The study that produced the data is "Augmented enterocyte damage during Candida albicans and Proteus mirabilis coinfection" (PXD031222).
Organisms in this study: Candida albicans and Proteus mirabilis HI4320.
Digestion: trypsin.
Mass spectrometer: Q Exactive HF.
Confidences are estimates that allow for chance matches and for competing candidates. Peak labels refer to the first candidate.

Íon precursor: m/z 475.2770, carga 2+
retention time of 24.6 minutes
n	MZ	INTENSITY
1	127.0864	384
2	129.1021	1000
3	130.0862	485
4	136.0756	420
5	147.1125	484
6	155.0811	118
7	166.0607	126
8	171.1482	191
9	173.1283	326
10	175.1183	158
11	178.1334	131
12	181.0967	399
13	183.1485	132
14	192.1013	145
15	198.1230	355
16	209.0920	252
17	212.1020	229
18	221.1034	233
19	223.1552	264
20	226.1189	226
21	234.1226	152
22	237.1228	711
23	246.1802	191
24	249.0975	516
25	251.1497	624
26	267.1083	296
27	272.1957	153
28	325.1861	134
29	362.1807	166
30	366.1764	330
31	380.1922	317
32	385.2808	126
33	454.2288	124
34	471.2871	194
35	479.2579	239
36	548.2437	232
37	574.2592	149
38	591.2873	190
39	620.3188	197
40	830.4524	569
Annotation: 147.1125 [y(1)], 246.1802 [y(2)], 155.0811 [b(1)], 226.1189 [b(2)], 325.1861 [b(3)], 454.2288 [b(4)], 591.2873 [b(5)], 129.1021 [y(1)-H2O], 130.0862 [y(1)-NH3], 209.0920 [b(2)-NH3], 574.2592 [b(5)-NH3], 127.0864 [a(1)], 198.1230 [a(2)], 362.1807 [EHL-H2O internal], 366.1764 [VEH internal], 380.1922 [EHL internal], 479.2579 [VEHL internal]
Putative peptide: [+26.0157]-QAVEHLVK
Confidence in the match: fairly high, 90%
Modified residues: an acetaldehyde adduct on the N-terminus; Calculated mass: 948.5393 Da; Precursor mass error: +0.2 ppm; Explained intensity: 44%; Backbone bonds with an ion: 7 of 7; Source protein: Phosphocarrier protein HPr (hpr, B4EZR6); Position in protein: 72-79; Order not fixed by the main ion series: none